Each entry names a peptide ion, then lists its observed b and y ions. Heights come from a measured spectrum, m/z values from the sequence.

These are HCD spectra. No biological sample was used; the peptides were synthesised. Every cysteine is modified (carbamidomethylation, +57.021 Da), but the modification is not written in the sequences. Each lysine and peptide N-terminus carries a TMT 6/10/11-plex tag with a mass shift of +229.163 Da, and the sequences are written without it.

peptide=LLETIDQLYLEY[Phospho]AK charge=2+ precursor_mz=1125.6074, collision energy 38
343.254:55 b1
376.276:100 y1
447.313:23 y2
456.338:31 b2
585.381:41 b3
686.429:34 b4
690.343:20 y3
799.513:13 b5
819.385:10 y4
914.540:35 b6
932.469:17 y5
1042.598:25 b7
1095.532:16 y6
1155.682:19 b8
1208.617:8 y7
1318.746:12 b9
1451.702:6 y9

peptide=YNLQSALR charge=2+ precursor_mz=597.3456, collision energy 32
175.119:100 y1
288.203:5 y2
344.211:3 y6^2+
393.234:26 b1
446.272:9 y4
507.276:27 b2
574.331:14 y5
620.361:27 b3
687.415:13 y6
748.419:30 b4
801.458:35 y7
835.451:31 b5
906.488:65 b6
1019.572:39 b7

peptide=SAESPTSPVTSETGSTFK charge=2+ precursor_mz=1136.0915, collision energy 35
317.202:35 b1
376.276:57 y1
388.239:32 b2
517.282:100 b3
523.344:35 y2
604.314:84 b4
624.392:22 y3
701.367:3 b5
711.424:14 y4
768.445:27 y5
802.414:32 b6
869.493:35 y6
889.446:49 b7
998.536:14 y7
1085.568:46 y8
1186.615:43 y9
1273.647:5 b11
1285.684:5 y10
1382.736:54 y11
1402.690:8 b12
1469.769:14 y12
1503.738:3 b13
1560.759:3 b14
1570.816:3 y13
1647.791:3 b15
1667.869:19 y14
1754.901:8 y15

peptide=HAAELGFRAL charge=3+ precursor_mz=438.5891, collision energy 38
132.102:2 y1
184.118:21 b1^2+
203.139:1 y2
219.637:28 b2^2+
255.155:17 b3^2+
319.677:10 b4^2+
359.240:5 y3
367.229:100 b1
438.266:50 b2
506.309:9 y4
509.303:30 b3
563.330:74 y5
638.346:23 b4
676.414:26 y6
805.457:10 y7
876.494:3 y8

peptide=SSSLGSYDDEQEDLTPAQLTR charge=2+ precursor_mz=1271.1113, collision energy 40
175.119:51 y1
276.167:8 y2
317.202:43 b1
389.251:9 y3
404.234:34 b2
491.266:79 b3
517.309:11 y4
604.350:42 b4
661.372:43 b5
685.399:67 y6
748.404:30 b6
786.447:18 y7
899.531:100 y8
911.467:14 b7
1014.558:25 y9
1026.494:35 b8
1141.521:47 b9
1143.600:11 y10
1398.622:9 b11
1400.702:33 y12
1515.729:29 y13
1642.692:16 b13
1937.872:8 y17

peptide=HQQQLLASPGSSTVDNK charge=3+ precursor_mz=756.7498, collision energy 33
248.147:1 b2^2+
312.177:9 b3^2+
367.229:9 b1
376.206:100 b4^2+
376.276:11 y1
432.748:79 b5^2+
489.290:24 b6^2+
490.319:38 y2
495.288:9 b2
524.809:11 b7^2+
567.304:29 y9^2+
605.346:43 y3
610.820:6 y10^2+
623.346:14 b3
704.414:21 y4
751.405:18 b4
805.462:14 y5
864.489:20 b5
892.494:14 y6
977.573:19 b6
979.526:9 y7
1036.547:11 y8
1048.610:19 b7
1133.600:34 y9
1135.642:23 b8
1220.632:9 y10
1291.669:6 y11
1404.753:1 y12

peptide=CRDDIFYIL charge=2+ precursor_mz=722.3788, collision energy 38
132.102:4 y1
245.186:10 y2
388.682:100 b4^2+
390.201:2 b1
445.224:24 b5^2+
518.758:77 b6^2+
546.302:2 b2
600.289:83 b7^2+
656.831:16 b8^2+
661.329:3 b3
776.356:17 b4
889.440:9 b5
1036.508:22 b6
1199.572:17 b7

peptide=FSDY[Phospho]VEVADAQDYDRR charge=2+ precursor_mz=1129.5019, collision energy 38
175.119:95 y1
331.220:67 y2
377.239:39 b1
446.247:4 y3
464.271:18 b2
579.298:100 b3
609.310:14 y4
822.327:21 b4
921.396:14 b5
923.433:17 y7
1042.446:5 b15^2+
1050.438:39 b6
1149.507:15 b7
1220.544:7 b8
1335.571:23 b9
1649.693:3 b12

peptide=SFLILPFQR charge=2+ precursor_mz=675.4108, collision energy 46
175.119:43 y1
303.178:9 y2
317.202:36 b1
450.246:3 y3
464.271:64 b2
547.299:26 y4
577.355:100 b3
660.383:9 y5
690.439:54 b4
773.467:6 y6
803.523:14 b5
886.551:4 y7
1033.619:3 y8

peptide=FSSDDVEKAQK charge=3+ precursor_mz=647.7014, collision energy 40
376.276:48 y1
377.239:40 b1
464.271:18 b2
466.818:33 y4^2+
504.334:36 y2
531.340:13 y5^2+
551.303:8 b3
575.371:55 y3
580.874:58 y6^2+
638.387:29 y7^2+
666.330:50 b4
683.866:19 b8^2+
695.901:6 y8^2+
719.385:11 b9^2+
739.417:10 y9^2+
781.357:100 b5
782.933:34 y10^2+
880.425:20 b6
932.629:8 y4
1009.468:31 b7
1160.740:2 y6
1275.767:2 y7
1366.725:2 b8
1437.763:1 b9
1564.858:2 y10
1565.821:1 b10